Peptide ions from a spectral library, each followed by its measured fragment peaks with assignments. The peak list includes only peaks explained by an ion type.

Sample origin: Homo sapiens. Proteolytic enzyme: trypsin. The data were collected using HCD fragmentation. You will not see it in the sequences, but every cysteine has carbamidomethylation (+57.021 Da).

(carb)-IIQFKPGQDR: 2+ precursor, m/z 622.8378
1) 129.102 ... 512 = a1
2) 157.097 ... 301 = b1
3) 175.119 ... 325 = y1
4) 214.155 ... 62 = int IQ-CO
5) 242.150 ... 531 = int IQ
6) 270.181 ... 202 = b2
7) 276.171 ... 128 = int FK
8) 398.240 ... 55 = b3
9) 475.225 ... 65 = y4
10) 479.249 ... 121 = y8-H2O²⁺
11) 479.741 ... 114 = y8-NH3²⁺
12) 544.796 ... 117 = y9²⁺
13) 555.253 ... 89 = y5-NH3
14) 572.279 ... 1000 = y5
15) 700.374 ... 283 = y6
16) 847.442 ... 527 = y7
17) 957.491 ... 55 = y8-H2O
18) 958.476 ... 122 = y8-NH3
19) 975.501 ... 341 = y8
20) 1088.583 ... 61 = y9
Confidence: high